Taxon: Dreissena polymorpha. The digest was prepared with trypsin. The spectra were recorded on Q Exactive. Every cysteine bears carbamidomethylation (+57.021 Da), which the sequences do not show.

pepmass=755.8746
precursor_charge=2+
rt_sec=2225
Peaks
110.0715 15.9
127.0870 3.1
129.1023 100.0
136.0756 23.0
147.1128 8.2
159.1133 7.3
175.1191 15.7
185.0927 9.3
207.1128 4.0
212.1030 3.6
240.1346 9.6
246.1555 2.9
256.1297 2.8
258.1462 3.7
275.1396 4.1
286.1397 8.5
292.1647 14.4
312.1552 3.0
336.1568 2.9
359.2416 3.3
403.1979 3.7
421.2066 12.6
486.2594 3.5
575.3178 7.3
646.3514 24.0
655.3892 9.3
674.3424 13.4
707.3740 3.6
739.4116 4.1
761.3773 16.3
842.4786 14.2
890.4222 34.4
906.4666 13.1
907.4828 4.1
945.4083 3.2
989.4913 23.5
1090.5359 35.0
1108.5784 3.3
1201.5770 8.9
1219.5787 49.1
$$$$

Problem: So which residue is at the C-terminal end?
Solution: That is arginine (R).

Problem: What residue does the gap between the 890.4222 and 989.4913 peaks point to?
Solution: Observed difference: 99.0691. Matching residue: valine (V). Residue mass: 99.0684.

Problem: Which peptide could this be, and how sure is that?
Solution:
#1 YKETVEDASEALR (very high)

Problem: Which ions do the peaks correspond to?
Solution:
175.12,y1
359.24,y3
575.32,y5
646.35,y6
761.38,y7
890.42,y8
989.49,y9
1090.54,y10
1219.58,y11
674.34,y12^2
292.16,b2
421.21,b3
1201.58,y11-H2O
275.14,b2-NH3
403.20,b3-H2O
240.13,int. KE-H2O
258.15,int. KE
136.08,Imm-Y